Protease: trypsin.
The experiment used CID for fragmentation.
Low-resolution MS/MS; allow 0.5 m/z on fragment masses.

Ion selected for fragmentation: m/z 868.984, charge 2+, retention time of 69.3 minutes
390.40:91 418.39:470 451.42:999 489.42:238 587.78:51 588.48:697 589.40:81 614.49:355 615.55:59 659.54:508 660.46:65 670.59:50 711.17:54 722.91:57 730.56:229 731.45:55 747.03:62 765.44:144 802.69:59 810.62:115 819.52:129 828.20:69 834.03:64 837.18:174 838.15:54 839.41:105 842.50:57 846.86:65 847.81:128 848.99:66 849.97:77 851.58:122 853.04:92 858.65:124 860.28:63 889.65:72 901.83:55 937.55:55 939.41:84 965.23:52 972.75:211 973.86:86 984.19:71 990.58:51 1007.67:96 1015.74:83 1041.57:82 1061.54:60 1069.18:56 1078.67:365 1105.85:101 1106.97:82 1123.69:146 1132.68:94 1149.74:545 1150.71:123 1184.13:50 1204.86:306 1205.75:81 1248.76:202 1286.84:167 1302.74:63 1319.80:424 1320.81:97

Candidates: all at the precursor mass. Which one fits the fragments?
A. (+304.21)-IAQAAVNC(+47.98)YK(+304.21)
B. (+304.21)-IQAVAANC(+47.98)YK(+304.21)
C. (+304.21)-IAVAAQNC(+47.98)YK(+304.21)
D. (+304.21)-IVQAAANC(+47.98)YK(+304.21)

C: (+304.21)-IAVAAQNC(+47.98)YK(+304.21). Counting the matched b and y ions gives 12 for A, 10 for B, 17 for C and 10 for D.

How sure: 90%
Assignments:
451.42	y1
588.48	b3
1149.74	y7
659.54	b4
418.39	b1
1319.80	y9
1078.67	y6
614.49	y2
489.42	b2
730.56	b5
972.75	b7
1248.76	y8
1286.84	b9
1123.69	b8
765.44	y3
858.65	b6
1150.71	y7 M+1
1320.81	y9 M+1
1007.67	y5
1132.68	y7-NH3
390.40	a1
973.86	b7 M+1
589.40	b3 M+1
1302.74	y9-NH3
860.28	parent-H2O++
1061.54	y6-NH3
615.55	y2 M+1
731.45	b5 M+1
990.58	y5-NH3